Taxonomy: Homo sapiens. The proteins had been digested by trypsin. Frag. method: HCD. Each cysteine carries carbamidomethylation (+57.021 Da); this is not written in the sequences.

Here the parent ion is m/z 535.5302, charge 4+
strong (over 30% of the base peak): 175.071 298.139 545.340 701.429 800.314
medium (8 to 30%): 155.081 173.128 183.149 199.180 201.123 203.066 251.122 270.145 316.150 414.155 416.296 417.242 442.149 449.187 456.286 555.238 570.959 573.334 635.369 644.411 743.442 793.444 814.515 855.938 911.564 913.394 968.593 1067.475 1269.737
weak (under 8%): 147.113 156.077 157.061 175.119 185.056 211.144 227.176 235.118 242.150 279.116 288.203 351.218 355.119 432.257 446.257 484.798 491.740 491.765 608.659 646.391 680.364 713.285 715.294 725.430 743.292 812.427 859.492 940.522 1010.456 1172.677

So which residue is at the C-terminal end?
Lysine, written K.

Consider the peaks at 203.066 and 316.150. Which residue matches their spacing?
The peaks are 113.084 apart, matching leucine or isoleucine (L/I) with residue mass 113.084.

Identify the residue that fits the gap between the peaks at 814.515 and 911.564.
gap=97.049; residue=proline (P); residue mass=97.053

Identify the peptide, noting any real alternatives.
DSLLSGCHPGFGPLGVELRK
Match probability: 99%
Runners-up: none close

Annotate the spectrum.
147.113,y1
155.081,internal-PG
173.128,internal-SL-CO
175.071,a2
183.149,internal-PL-CO
185.056,b2-H2O
199.180,internal-LL-CO
201.123,internal-SL
203.066,b2
211.144,internal-PL
227.176,internal-LL
235.118,internal-HP
298.139,b3-H2O
316.150,b3
351.218,y6^2
355.119,internal-GCH
416.296,y3
442.149,internal-SGCH
456.286,y8^2
484.798,y9^2
545.340,y4
570.959,y16^3
608.659,y17^3
635.369,y12^2
644.411,y5
701.429,y6
812.427,y15^2
814.515,y7
855.938,y16^2
911.564,y8
968.593,y9
1172.677,y11
1269.737,y12

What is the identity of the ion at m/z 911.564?
m/z 911.564 corresponds to y8, i.e. the last 8 residues (PLGVELRK), charge 1+.

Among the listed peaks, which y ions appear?
y1, y3, y4, y5, y6, y7, y8, y9, y11, y12, y15, y16 and y17.